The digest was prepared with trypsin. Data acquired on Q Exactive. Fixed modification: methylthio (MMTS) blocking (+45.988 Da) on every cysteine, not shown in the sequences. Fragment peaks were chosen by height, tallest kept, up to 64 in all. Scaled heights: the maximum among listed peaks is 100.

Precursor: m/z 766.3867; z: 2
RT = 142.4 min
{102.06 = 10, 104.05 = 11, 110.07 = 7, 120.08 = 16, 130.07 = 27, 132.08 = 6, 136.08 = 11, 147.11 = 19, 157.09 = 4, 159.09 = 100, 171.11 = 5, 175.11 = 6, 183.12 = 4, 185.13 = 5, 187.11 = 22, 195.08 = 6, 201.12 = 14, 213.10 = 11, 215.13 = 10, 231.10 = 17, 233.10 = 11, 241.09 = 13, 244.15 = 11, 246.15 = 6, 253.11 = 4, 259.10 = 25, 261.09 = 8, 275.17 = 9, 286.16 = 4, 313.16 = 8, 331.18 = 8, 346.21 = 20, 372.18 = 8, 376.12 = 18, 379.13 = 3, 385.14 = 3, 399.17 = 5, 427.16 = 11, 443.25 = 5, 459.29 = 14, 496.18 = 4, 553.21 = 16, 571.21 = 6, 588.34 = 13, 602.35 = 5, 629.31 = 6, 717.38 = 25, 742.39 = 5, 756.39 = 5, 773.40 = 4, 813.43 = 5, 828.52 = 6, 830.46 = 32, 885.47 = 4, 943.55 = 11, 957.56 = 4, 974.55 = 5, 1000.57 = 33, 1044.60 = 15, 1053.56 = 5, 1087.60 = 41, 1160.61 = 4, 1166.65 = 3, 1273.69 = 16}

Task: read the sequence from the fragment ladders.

For precursor m/z 766.3867 and charge 2+: neutral mass 1530.759 Da.

y series, C-terminal residue first, counted from water plus a proton (19.018):
y1 147.11: +128.09 = K
y2 275.17: +128.06 = Q
y3 346.21: +71.04 = A
y4 459.29: +113.08 = L/I
y5 588.34: +129.05 = E
y6 717.38: +129.04 = E
y7 830.46: +113.08 = L/I
y8 943.55: +113.09 = L/I
y9 1000.57: +57.02 = G
y10 1087.60: +87.03 = S
y11 1273.69: +186.09 = W
End of the y ladder to MH+: 258.08 = tentatively E + E

The steps fix [258.08]WSGLLEELAQK, where a mass stands for residues that they leave open. Any L could be I.

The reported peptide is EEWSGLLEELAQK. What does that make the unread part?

- EE: calculated 258.085, observed 258.08
Total: 1530.757 Da calculated, 1530.759 Da from the precursor.

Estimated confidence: 99%
Fragment ions: 102.06 [a1+], 147.11 [y1+], 159.09 [imm. W], 171.11 [internal GL], 231.10 [a2+], 241.09 [b2-H2O+], 259.10 [b2+], 275.17 [y2+], 346.21 [y3+], 372.18 [internal LEE], 427.16 [b3-H2O+], 459.29 [y4+], 571.21 [b5-H2O+], 588.34 [y5+], 717.38 [y6+], 813.43 [y7-NH3+], 830.46 [y7+], 943.55 [y8+], 1000.57 [y9+], 1087.60 [y10+], 1273.69 [y11+]